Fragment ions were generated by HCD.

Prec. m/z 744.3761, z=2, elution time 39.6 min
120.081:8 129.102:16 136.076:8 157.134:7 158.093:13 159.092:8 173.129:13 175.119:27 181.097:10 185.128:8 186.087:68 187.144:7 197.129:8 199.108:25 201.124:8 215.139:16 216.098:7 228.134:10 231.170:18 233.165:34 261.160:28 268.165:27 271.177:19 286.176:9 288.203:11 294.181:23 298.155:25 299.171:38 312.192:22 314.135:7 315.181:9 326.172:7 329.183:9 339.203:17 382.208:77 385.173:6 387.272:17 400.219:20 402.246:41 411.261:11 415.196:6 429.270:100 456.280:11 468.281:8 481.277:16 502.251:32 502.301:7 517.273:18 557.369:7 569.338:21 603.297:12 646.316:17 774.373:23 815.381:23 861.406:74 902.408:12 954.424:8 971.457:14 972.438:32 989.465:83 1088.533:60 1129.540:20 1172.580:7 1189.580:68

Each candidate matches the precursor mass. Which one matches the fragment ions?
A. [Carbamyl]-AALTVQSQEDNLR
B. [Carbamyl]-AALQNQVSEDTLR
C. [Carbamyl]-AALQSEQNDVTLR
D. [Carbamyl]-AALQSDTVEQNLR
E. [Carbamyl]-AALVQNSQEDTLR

[Carbamyl]-AALTVQSQEDNLR, listed as A.

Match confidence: very high, 99%
Annotated peaks:
- 157.13: internal AL-CO
- 158.09: a2
- 173.13: internal TV-CO
- 175.12: y1
- 185.13: internal AL
- 186.09: b2
- 187.14: internal LT-CO
- 197.13: internal LT-H2O
- 201.12: internal TV
- 215.14: internal LT
- 216.10: internal QS
- 228.13: internal VQ
- 268.17: internal ALT-H2O
- 271.18: a3
- 286.18: internal ALT
- 288.20: y2
- 299.17: b3
- 329.18: internal TVQ
- 382.21: b4-H2O
- 400.22: b4
- 402.25: y3
- 481.28: b5-H2O
- 517.27: y4
- 646.32: y5
- 774.37: y6
- 861.41: y7
- 971.46: y8-H2O
- 972.44: y8-NH3
- 989.47: y8
- 1088.53: y9
- 1189.58: y10